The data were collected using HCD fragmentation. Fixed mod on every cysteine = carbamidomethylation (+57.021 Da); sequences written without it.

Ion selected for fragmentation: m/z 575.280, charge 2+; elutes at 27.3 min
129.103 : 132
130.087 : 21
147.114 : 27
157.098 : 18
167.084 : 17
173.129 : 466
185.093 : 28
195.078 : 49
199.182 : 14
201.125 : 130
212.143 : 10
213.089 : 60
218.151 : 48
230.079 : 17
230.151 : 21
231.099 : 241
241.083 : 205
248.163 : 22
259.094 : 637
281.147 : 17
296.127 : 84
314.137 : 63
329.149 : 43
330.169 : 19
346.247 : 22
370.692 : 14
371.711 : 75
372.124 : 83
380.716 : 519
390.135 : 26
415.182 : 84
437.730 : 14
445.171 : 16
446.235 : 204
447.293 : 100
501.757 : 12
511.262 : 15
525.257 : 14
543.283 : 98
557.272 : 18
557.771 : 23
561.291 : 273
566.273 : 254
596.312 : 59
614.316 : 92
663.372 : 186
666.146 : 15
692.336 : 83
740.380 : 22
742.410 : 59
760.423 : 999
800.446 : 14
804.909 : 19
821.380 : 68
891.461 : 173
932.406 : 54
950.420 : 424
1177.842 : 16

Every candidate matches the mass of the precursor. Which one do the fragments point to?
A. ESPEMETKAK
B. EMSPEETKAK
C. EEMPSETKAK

Choice C, EEMPSETKAK. Matching b and y ions: 6 for A, 6 for B and 12 for C.

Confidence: 0.99
Peak assignments: 760.42 y7, 259.09 b2, 380.72 y7++, 566.27 precursor-H2O++, 231.10 a2, 241.08 b2-H2O, 446.24 y8++, 663.37 y6, 891.46 y8, 129.10 y1-H2O, 201.13 y2-NH3, 447.29 y4, 543.28 int PSETK, 614.32 int PSETKA, 415.18 int PSET, 296.13 int PSE-H2O, 372.12 b3-H2O, 371.71 y7-H2O++, 314.14 int PSE, 742.41 y7-H2O, 932.41 b8, 218.15 y2, 185.09 int PS, 147.11 y1, 390.14 b3, 346.25 y3, 230.15 int TK, 130.09 y1-NH3, 157.10 int PS-CO, 167.08 int PS-H2O, 501.76 y9-H2O++